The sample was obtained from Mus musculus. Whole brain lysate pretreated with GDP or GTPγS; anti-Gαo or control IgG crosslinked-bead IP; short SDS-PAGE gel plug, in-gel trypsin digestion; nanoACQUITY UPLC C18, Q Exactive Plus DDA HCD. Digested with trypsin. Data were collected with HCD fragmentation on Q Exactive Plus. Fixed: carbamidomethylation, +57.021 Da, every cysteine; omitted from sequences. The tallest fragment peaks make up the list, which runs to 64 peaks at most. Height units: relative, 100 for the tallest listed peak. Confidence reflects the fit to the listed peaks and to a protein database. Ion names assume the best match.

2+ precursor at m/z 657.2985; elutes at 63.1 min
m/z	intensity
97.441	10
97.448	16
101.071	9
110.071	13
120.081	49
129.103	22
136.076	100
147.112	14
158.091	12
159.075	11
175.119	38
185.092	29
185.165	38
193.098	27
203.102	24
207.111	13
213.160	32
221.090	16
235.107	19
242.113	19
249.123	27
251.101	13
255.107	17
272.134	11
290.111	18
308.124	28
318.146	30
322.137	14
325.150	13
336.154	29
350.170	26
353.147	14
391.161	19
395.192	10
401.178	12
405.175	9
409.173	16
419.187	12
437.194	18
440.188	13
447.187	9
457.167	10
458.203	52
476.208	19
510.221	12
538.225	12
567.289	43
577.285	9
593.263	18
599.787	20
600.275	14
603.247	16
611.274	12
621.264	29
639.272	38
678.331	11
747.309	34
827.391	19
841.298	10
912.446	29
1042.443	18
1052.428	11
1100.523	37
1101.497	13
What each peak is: immonium F (120.081), y5 (567.289), y1 (175.119), b6 (747.309), y10++ (599.787), y9 (1042.443), b2-NH3 (255.107), y1-NH3 (158.091), b9 (1052.428), b2 (272.134)
First choice: DRSCLDSFASR
Estimated confidence: confident
Chemical formula: C52H84N18O20S
Monoisotopic mass: 1312.5830 Da
Explained intensity: 19%
Cleavages seen: 5 of 10
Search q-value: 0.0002
Precursor neutral mass: 1312.582 Da
Residues the ladder does not order: S3-D6, S7-A9